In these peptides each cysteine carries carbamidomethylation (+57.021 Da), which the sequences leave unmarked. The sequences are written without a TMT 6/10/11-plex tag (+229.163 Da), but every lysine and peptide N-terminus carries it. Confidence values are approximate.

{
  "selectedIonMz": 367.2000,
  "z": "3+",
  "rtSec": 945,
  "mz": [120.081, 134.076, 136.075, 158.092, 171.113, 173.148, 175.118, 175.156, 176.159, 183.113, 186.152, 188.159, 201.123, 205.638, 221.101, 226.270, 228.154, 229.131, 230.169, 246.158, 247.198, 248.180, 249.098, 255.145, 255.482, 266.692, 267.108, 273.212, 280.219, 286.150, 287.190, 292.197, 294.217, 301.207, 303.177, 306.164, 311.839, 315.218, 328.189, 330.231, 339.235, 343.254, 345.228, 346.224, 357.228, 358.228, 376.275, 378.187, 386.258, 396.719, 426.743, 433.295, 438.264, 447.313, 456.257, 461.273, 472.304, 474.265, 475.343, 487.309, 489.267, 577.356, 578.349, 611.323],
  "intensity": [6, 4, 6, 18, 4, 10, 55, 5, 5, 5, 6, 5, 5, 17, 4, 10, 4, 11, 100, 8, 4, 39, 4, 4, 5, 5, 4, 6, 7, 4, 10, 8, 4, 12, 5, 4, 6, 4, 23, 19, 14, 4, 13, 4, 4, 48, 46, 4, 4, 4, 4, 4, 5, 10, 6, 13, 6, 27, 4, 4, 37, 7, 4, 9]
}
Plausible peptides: {"GAMHEVAR": "confident"}
Modified residues: only the fixed ones | Theoretical neutral mass: 1098.5807 Da | Mass error: -2.3 ppm | Matched intensity: 51% | Bonds covered: 7 of 7 | Protein: Zinc finger HIT domain-containing protein 2 (ZNHIT2, Q9UHR6) | Residues: 285-292 | Observed mass: 1098.578 Da
Assignments: [(230.169, "cleaved tag"), (175.118, "y1+"), (358.228, "b2+"), (489.267, "b3+"), (474.265, "y4+"), (330.231, "a2+"), (158.092, "y1-NH3+"), (345.228, "y3+"), (461.273, "a3+"), (229.131, "y2-NH3+"), (287.190, "b1+"), (611.323, "y5+"), (246.158, "y2+"), (456.257, "y4-H2O+"), (378.187, "b5++"), (306.164, "y5++")]

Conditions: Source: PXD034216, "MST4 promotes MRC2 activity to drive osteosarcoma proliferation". Material from Homo sapiens was analysed. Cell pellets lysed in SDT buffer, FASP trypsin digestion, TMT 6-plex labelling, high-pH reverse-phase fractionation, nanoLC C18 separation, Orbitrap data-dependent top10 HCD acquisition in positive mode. Conditions of this sample: strain: SaOS-2; material: osteosarcoma cells; tmt mix: MST4 overexpression and empty vector control, three replicates each. The enzyme used for digestion was trypsin. MS/MS on Orbitrap Fusion, fragmentation by HCD.